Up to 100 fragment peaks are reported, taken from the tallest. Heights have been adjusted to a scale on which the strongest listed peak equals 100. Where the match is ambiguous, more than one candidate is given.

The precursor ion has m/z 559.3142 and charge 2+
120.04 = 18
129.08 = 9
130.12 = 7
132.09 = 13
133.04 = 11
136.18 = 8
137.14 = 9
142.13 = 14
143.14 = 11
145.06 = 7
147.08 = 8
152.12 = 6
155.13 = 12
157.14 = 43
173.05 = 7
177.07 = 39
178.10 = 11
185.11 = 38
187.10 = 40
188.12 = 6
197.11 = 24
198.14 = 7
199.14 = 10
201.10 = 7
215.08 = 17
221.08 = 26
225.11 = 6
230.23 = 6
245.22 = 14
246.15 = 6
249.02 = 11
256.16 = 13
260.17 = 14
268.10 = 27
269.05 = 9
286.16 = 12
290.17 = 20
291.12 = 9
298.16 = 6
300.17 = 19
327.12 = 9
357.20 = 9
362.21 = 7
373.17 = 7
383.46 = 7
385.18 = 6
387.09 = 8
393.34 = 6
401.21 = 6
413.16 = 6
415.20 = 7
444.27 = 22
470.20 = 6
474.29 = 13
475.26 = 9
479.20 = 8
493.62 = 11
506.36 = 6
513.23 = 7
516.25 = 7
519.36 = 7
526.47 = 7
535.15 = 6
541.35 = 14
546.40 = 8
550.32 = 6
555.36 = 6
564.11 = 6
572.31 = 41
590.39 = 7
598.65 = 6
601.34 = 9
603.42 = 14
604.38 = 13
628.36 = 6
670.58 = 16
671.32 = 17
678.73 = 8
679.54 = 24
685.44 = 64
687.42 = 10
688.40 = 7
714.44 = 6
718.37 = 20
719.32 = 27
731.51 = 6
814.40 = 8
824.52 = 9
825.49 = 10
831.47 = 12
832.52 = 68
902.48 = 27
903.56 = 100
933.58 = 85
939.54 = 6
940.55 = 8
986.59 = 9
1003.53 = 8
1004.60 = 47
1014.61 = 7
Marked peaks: 120.04: imm. F, 157.14: a2, 185.11: y1 or b2, 286.16: y2 or b3, 357.20: y3, 415.20: b4-H2O, 444.27: y4, 546.40: b5, 550.32: prec-H2O++, 555.36: y5-NH3, 572.31: y5, 685.44: y6, 814.40: b8-H2O or y7-H2O, 832.52: y7, 933.58: y8
Potential peptides: {"AITFLQSATR[+10.0083]": "99%"}
Modifications: a heavy SILAC label on R10
Molecular formula: C43[13C]6H82N10[15N]4O15
Calculated mass: 1116.6167 Da
Intensity explained: 29%
Cleavages seen: 6 of 9
Residues whose order the peaks leave open: A1-I2, A8-R10

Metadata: Species: Homo sapiens. The protease here was trypsin. Which instrument and fragmentation? Orbitrap Ascend and HCD. Fragment masses are of low resolution, good to about 0.5 m/z.